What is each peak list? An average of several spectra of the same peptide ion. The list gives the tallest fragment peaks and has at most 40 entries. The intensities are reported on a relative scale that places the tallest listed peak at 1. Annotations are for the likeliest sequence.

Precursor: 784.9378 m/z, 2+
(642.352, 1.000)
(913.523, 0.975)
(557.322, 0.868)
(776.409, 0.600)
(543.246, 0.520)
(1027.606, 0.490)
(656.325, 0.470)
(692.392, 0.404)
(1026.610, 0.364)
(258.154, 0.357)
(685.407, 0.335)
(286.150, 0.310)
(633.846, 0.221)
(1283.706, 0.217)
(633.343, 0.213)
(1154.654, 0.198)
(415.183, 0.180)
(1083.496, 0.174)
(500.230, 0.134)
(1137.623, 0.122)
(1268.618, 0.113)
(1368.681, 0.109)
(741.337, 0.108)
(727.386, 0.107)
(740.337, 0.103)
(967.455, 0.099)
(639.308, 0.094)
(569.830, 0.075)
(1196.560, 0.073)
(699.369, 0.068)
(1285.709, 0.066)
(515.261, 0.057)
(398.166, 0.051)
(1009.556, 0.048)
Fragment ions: 557.322 -> y5, 685.407 -> y6 +K, 913.523 -> y8 +EV, 1026.610 -> y9 +I, 1154.654 -> y10 +Q, 1283.706 -> y11 +E, 642.352 -> y11++, 286.150 -> b2 +WV, 415.183 -> b3 +E, 543.246 -> b4 +Q, 656.325 -> b5 +I, 1009.556 -> y9-NH3, 1137.623 -> y10-NH3, 633.343 -> y11-H2O++, 633.846 -> y11-NH3++, 639.308 -> b5-NH3, 258.154 -> a2, 776.409 -> parent-NH3++, 500.230 -> int(EQIE)
Top candidate: WVEQIEVKPALEK
Reliability: high
Elemental formula: C73H117N17O21 | Theoretical neutral mass: 1567.8610 Da | Cleavages seen: 6 of 12 | Order taken from the database: W1-V2, E6-V7, P9-K13

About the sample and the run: Organism of origin: Zea mays. MS2 fragmentation method: CID.